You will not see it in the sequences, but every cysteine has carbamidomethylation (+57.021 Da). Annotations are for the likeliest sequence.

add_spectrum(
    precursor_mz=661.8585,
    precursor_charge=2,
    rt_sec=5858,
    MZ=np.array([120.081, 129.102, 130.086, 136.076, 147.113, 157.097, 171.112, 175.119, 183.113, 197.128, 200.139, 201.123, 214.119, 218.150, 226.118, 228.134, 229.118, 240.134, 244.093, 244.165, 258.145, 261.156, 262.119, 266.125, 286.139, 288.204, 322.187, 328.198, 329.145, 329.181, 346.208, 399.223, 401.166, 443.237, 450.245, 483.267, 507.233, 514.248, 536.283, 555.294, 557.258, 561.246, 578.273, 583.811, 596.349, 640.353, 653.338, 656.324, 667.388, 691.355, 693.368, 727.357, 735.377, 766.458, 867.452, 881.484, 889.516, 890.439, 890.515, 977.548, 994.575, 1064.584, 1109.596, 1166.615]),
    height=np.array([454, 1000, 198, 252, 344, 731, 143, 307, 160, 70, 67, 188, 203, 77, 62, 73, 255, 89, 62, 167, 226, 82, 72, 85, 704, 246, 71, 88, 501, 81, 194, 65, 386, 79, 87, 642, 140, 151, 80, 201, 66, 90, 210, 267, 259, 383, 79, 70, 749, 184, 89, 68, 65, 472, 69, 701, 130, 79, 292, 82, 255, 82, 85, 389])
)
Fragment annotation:
147.113 → y(1) +K
218.150 → y(2) +A
346.208 → y(3) +Q
483.267 → y(4) +H
596.349 → y(5) +L
667.388 → y(6) +A
766.458 → y(7) +V
881.484 → y(8) +D
994.575 → y(9) +L
1109.596 → y(10) +D
1166.615 → y(11) +G
583.811 → y(11) 2+
157.097 → b(1) +(+43.01)-L
214.119 → b(2) +G
329.145 → b(3) +D
557.258 → b(5) +LD
656.324 → b(6) +V
727.357 → b(7) +A
130.086 → y(1)-NH3
200.139 → y(2)-H2O
201.123 → y(2)-NH3
328.198 → y(3)-H2O
329.181 → y(3)-NH3
977.548 → y(9)-NH3
129.102 → a(1)
653.338 → p-NH3 2+
171.112 → internal VA
229.118 → internal DL
266.125 → internal HQ
286.139 → internal GDL
322.187 → internal ALH
399.223 → internal LDVA
401.166 → internal GDLD
450.245 → internal ALHQ
Proposed peptides:
1. (+43.01)-LGDLDVALHQAK, probability 90%
Precursor mass error: +2.6 ppm; Bond coverage: 11 of 11; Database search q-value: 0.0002; Protein's organism: Homo sapiens; Order not shown by the fragments: none

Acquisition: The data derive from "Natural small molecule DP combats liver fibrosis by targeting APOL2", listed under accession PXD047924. Origin (species): Homo sapiens. Recorded for this sample: strain: LX-2; material: hepatic stellate cells (live-cell labeling); comparison: 10 µM DP-PT probe versus no-probe control. Digestion protease: trypsin. Spectra were acquired by HCD fragmentation; the instrument was Q Exactive.